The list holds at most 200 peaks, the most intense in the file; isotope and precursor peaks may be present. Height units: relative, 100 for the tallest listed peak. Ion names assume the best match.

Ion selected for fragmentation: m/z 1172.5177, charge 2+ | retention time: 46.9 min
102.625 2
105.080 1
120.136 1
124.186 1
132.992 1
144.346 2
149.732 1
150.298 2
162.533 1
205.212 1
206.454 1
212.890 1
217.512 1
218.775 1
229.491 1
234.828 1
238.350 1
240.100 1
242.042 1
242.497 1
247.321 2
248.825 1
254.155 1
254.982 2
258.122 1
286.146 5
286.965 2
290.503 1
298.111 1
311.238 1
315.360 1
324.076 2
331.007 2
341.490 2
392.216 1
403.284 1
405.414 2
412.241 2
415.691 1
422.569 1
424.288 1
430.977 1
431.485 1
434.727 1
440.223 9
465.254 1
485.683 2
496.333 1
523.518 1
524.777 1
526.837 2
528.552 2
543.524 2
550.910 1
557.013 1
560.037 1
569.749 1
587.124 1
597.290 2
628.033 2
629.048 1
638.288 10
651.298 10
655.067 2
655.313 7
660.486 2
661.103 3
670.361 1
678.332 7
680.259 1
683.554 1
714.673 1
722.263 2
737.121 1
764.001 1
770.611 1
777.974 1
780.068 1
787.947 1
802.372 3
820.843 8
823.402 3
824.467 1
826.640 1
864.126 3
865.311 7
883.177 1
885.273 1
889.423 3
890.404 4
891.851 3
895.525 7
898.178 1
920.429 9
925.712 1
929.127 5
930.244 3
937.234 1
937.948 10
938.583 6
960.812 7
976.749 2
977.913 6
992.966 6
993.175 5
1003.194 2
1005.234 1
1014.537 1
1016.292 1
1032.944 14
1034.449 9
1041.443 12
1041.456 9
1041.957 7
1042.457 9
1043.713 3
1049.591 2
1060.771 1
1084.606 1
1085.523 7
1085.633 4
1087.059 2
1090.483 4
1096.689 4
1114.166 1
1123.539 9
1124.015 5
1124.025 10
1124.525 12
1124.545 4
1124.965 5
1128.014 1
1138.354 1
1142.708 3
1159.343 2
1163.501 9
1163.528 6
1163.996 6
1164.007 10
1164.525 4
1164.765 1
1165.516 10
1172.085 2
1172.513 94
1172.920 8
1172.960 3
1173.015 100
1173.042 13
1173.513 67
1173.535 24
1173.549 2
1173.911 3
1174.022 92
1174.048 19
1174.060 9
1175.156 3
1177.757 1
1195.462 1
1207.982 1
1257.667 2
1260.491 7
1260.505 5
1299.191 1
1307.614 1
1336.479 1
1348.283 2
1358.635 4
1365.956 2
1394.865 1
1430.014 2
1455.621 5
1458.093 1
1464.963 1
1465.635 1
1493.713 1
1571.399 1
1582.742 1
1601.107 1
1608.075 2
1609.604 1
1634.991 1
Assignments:
  655.313 y5
  802.372 y6 +F
  889.423 y7 +S
  1085.523 y9 +PV
  286.146 b2 +ER
  440.223 b4 +PG
  865.311 b7 +S(ph)EE
  1455.621 b13
  1041.443 b18^2+
  638.288 b6-98
  1032.944 b18-17^2+
  1123.539 parent-98^2+
  1163.501 parent-18^2+
  1172.513 parent^2+
  1163.996 parent-18^2+ iso1
  1164.007 parent-18^2+ iso1
  1173.015 parent^2+ iso1
  1173.513 parent^2+ iso2
What it could be: {"ERPGS(ph)EEPPAEPVSFYTQPF": 0.45}

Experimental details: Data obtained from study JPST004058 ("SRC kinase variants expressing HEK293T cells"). Biological source: Homo sapiens. Recorded for this sample: strain: HEK293T; material: cell lysate; extract: TiO2 phosphopeptide enrichment. Protease: trypsin.